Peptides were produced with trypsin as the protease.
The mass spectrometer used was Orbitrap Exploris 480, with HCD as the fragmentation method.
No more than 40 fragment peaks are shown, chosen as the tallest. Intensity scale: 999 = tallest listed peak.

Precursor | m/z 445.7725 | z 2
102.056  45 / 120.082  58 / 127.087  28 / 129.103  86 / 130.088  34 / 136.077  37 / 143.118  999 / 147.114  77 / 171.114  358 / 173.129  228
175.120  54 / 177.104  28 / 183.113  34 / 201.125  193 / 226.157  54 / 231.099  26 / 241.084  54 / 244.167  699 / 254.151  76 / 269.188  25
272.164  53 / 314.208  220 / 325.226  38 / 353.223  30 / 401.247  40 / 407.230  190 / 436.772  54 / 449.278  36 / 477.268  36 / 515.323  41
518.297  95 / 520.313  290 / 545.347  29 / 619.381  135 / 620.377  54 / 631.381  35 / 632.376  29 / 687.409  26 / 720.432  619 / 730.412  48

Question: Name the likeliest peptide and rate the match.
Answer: AVTVIYPK (prob. 99%)

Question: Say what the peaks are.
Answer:
129.103	y1-H2O
130.088	y1-NH3
136.077	immonium Y
143.118	a2
147.114	y1
171.114	b2
173.129	internal VT-CO
183.113	internal VT-H2O
201.125	internal VT
226.157	y2-H2O
244.167	y2
254.151	b3-H2O
272.164	b3
314.208	internal TVI
353.223	b4-H2O
401.247	y7-H2O 2+
407.230	y3
436.772	precursor-H2O 2+
520.313	y4
619.381	y5
720.432	y6

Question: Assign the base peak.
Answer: m/z: 143.118 | Ion: a2 | Description: the first 2 residues (AV), charge 1+, minus CO

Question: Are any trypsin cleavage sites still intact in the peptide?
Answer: No missed cleavages.